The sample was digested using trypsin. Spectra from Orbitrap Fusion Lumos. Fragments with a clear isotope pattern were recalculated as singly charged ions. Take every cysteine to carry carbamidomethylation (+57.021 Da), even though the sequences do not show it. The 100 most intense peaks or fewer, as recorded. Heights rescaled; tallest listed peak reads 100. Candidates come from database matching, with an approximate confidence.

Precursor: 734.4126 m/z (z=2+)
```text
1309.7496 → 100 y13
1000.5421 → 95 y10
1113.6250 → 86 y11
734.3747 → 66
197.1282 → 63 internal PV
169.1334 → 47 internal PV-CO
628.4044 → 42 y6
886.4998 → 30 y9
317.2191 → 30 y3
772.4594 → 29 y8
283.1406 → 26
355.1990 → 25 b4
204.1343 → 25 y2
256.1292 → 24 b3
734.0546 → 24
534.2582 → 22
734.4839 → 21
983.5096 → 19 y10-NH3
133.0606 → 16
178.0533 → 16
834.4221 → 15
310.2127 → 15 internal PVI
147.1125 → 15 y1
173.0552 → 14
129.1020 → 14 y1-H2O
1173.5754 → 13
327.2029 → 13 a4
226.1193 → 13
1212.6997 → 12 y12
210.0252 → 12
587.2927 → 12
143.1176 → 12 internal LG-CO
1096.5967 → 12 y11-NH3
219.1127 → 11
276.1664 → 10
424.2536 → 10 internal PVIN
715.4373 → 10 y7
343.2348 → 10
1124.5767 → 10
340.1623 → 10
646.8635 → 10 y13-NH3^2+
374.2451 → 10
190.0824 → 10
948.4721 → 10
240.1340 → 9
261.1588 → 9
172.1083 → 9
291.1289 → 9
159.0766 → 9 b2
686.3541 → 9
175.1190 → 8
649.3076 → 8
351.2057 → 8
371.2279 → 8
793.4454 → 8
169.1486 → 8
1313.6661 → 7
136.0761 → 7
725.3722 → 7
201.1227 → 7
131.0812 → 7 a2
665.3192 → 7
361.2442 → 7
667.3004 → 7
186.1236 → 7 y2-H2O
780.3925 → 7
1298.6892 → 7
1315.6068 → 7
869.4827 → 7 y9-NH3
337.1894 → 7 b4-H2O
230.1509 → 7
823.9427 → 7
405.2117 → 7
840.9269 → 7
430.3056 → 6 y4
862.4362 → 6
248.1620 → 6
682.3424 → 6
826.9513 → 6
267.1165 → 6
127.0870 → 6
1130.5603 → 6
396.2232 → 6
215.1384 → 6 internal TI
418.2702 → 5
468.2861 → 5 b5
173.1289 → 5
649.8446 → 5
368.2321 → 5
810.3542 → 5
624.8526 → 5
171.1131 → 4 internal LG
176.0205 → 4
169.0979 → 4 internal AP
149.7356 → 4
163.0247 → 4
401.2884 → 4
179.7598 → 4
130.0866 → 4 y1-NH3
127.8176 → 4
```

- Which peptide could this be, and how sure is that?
    SAPVINNGSPTILGK | very strong, 99%

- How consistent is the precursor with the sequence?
  The calculated m/z equals 734.4119; accordingly, the error equals +0.9 ppm.

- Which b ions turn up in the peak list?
  b2, b3, b4 and b5.